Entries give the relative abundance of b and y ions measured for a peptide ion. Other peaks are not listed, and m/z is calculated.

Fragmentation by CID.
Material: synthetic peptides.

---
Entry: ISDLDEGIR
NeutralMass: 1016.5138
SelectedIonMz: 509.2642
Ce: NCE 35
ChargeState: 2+
ions:
  - [175.119, 5, "y1"]
  - [201.123, 24, "b2"]
  - [288.203, 3, "y2"]
  - [316.150, 18, "b3"]
  - [345.224, 14, "y3"]
  - [409.206, 3, "y7++"]
  - [429.234, 13, "b4"]
  - [452.722, 4, "y8++"]
  - [474.267, 19, "y4"]
  - [544.261, 10, "b5"]
  - [589.294, 52, "y5"]
  - [673.304, 5, "b6"]
  - [702.378, 22, "y6"]
  - [730.325, 2, "b7"]
  - [817.405, 100, "y7"]
  - [843.409, 7, "b8"]
  - [904.437, 46, "y8"]

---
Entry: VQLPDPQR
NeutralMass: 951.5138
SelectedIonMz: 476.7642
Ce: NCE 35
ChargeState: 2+
ions:
  - [228.134, 51, "b2"]
  - [341.218, 58, "b3"]
  - [363.201, 7, "y6++"]
  - [400.230, 13, "y3"]
  - [427.230, 4, "y7++"]
  - [515.257, 1, "y4"]
  - [553.298, 8, "b5"]
  - [612.310, 100, "y5"]
  - [725.394, 64, "y6"]

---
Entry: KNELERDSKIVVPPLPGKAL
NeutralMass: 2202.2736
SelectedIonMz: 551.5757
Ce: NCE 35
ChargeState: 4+
ions:
  - [243.145, 5, "b2"]
  - [331.234, 1, "y3"]
  - [388.255, 1, "y4"]
  - [396.753, 40, "y8++"]
  - [438.245, 2, "b11+++"]
  - [471.268, 9, "b12+++"]
  - [485.308, 36, "y5"]
  - [486.741, 14, "b8++"]
  - [495.821, 3, "y10++"]
  - [503.619, 25, "b13+++"]
  - [530.663, 3, "y15+++"]
  - [535.970, 14, "b14+++"]
  - [573.677, 100, "y16+++"]
  - [598.392, 3, "y6"]
  - [607.330, 2, "b10++"]
  - [625.023, 1, "b17+++"]
  - [654.386, 1, "y18+++"]
  - [656.865, 4, "b11++"]
  - [667.721, 2, "b18+++"]
  - [691.400, 2, "b19+++"]
  - [692.400, 15, "y19+++"]
  - [695.445, 9, "y7"]
  - [706.399, 63, "b12++"]
  - [754.925, 2, "b13++"]
  - [792.498, 10, "y8"]
  - [795.490, 2, "y15++"]
  - [859.994, 17, "b15++"]

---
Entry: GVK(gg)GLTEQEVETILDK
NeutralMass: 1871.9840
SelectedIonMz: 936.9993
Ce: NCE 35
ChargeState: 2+
ions:
  - [375.224, 29, "y3"]
  - [399.235, 44, "b3"]
  - [456.257, 6, "b4"]
  - [488.308, 13, "y4"]
  - [528.770, 1, "b9++"]
  - [537.787, 1, "y9++"]
  - [569.341, 30, "b5"]
  - [578.304, 2, "b10++"]
  - [589.356, 31, "y5"]
  - [642.825, 13, "b11++"]
  - [652.833, 6, "y11++"]
  - [670.388, 17, "b6"]
  - [693.349, 2, "b12++"]
  - [709.375, 3, "y12++"]
  - [718.398, 35, "y6"]
  - [737.885, 1, "y13++"]
  - [749.891, 2, "b13++"]
  - [799.431, 19, "b7"]
  - [806.433, 5, "b14++"]
  - [817.467, 25, "y7"]
  - [858.954, 100, "y14++"]
  - [863.947, 10, "b15++"]
  - [908.489, 13, "y15++"]
  - [927.489, 24, "b8"]
  - [946.509, 13, "y8"]
  - [1056.532, 16, "b9"]
  - [1074.568, 35, "y9"]
  - [1155.600, 21, "b10"]
  - [1203.610, 40, "y10"]
  - [1284.643, 19, "b11"]
  - [1304.658, 83, "y11"]
  - [1385.691, 10, "b12"]
  - [1417.742, 19, "y12"]
  - [1474.764, 92, "y13"]
  - [1498.775, 26, "b13"]
  - [1611.859, 11, "b14"]
  - [1726.886, 6, "b15"]

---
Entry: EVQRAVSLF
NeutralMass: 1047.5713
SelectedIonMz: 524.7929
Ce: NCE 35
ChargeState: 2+
ions:
  - [166.086, 25, "y1"]
  - [229.118, 3, "b2"]
  - [279.170, 22, "y2"]
  - [357.177, 3, "b3"]
  - [366.202, 67, "y3"]
  - [385.711, 6, "b7++"]
  - [410.737, 5, "y7++"]
  - [442.253, 63, "b8++"]
  - [460.272, 1, "y8++"]
  - [465.271, 10, "y4"]
  - [513.278, 3, "b4"]
  - [536.308, 2, "y5"]
  - [584.315, 8, "b5"]
  - [683.383, 100, "b6"]
  - [692.409, 8, "y6"]
  - [770.416, 27, "b7"]
  - [820.468, 12, "y7"]
  - [883.500, 44, "b8"]

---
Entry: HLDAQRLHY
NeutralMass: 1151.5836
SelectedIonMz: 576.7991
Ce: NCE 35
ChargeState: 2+
ions:
  - [182.081, 4, "y1"]
  - [251.150, 42, "b2"]
  - [283.140, 1, "b5++"]
  - [294.666, 1, "y4++"]
  - [319.140, 10, "y2"]
  - [358.696, 2, "y5++"]
  - [361.191, 2, "b6++"]
  - [366.177, 12, "b3"]
  - [394.214, 3, "y6++"]
  - [417.733, 5, "b7++"]
  - [432.224, 4, "y3"]
  - [437.214, 5, "b4"]
  - [451.728, 3, "y7++"]
  - [486.262, 100, "b8++"]
  - [508.270, 23, "y8++"]
  - [565.273, 5, "b5"]
  - [588.325, 5, "y4"]
  - [716.384, 9, "y5"]
  - [721.374, 11, "b6"]
  - [787.421, 31, "y6"]
  - [834.458, 18, "b7"]
  - [902.448, 100, "y7"]
  - [971.517, 5, "b8"]
  - [1015.532, 18, "y8"]

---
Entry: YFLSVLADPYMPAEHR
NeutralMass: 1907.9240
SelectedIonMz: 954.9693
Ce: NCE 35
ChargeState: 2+
ions:
  - [311.139, 1, "b2"]
  - [312.178, 4, "y2"]
  - [424.223, 1, "b3"]
  - [593.769, 3, "y10++"]
  - [609.310, 25, "y5"]
  - [610.324, 10, "b5"]
  - [699.845, 1, "y12++"]
  - [723.408, 5, "b6"]
  - [740.351, 10, "y6"]
  - [743.361, 3, "y13++"]
  - [794.445, 5, "b7"]
  - [873.438, 1, "y15++"]
  - [903.414, 2, "y7"]
  - [909.472, 26, "b8"]
  - [1000.467, 100, "y8"]
  - [1115.494, 28, "y9"]
  - [1169.588, 4, "b10"]
  - [1186.531, 20, "y10"]
  - [1299.615, 25, "y11"]
  - [1300.628, 23, "b11"]
  - [1398.683, 2, "y12"]
  - [1485.715, 2, "y13"]
  - [1597.761, 2, "b14"]
  - [1598.800, 2, "y14"]
  - [1734.820, 3, "b15"]

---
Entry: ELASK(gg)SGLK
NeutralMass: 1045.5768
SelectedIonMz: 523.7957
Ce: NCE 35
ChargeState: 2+
ions:
  - [202.629, 1, "y4++"]
  - [243.134, 20, "b2"]
  - [260.197, 8, "y2"]
  - [314.171, 11, "b3"]
  - [317.218, 25, "y3"]
  - [323.698, 2, "y5++"]
  - [365.690, 2, "b6++"]
  - [367.214, 49, "y6++"]
  - [394.201, 5, "b7++"]
  - [401.203, 10, "b4"]
  - [402.732, 100, "y7++"]
  - [404.250, 83, "y4"]
  - [450.743, 2, "b8++"]
  - [459.274, 20, "y8++"]
  - [643.341, 10, "b5"]
  - [646.388, 55, "y5"]
  - [730.373, 7, "b6"]
  - [733.420, 90, "y6"]
  - [787.394, 9, "b7"]
  - [804.457, 85, "y7"]
  - [900.479, 22, "b8"]
  - [917.541, 2, "y8"]